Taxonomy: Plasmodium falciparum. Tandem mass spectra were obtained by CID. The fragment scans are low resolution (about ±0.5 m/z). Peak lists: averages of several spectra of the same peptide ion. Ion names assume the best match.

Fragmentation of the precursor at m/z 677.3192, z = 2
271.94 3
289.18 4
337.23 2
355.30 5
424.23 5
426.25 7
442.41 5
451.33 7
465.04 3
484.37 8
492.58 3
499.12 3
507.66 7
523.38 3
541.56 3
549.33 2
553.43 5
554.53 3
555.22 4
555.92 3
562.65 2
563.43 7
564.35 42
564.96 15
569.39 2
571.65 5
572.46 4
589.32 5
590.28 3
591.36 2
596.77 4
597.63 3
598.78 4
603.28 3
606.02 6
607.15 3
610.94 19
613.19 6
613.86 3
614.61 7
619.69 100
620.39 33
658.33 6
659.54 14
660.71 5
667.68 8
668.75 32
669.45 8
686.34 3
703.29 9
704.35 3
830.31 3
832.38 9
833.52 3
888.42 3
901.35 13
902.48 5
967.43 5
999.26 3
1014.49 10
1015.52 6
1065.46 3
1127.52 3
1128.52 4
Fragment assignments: nothing assigned
Peptide call: no peptide assigned